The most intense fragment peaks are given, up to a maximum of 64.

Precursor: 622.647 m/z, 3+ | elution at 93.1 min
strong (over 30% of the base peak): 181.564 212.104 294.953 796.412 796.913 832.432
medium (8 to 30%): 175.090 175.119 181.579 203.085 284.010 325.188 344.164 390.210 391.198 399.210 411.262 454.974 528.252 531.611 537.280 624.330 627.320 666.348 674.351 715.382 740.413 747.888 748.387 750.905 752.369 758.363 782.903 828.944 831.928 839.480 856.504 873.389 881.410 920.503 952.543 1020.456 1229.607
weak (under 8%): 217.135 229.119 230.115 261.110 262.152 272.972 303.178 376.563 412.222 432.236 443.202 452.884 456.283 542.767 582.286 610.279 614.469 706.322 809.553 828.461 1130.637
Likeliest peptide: QTLLYNLFDMVEHSR, very strong, 99%
Matched intensity: 20%
Bond coverage: 10 of 14
Neutral mass: 1864.919 Da
Ion assignments: y1 (175.119); y2 (262.152); y3 (399.210); y4 (528.252); y5 (627.320); y6 (758.363); y7 (873.389); y8 (1020.456); b2 (230.115); b4 (456.283); b2-H2O (212.104); b3-H2O (325.188); b6-H2O (715.382); b7-H2O (828.461)

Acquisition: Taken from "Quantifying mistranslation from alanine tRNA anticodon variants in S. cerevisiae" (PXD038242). The sample is from Saccharomyces cerevisiae. Sample details: material: cells; medium: medium lacking leucine and uracil. The proteins had been digested by trypsin. The instrument in this experiment was Orbitrap Eclipse; ions were fragmented by HCD.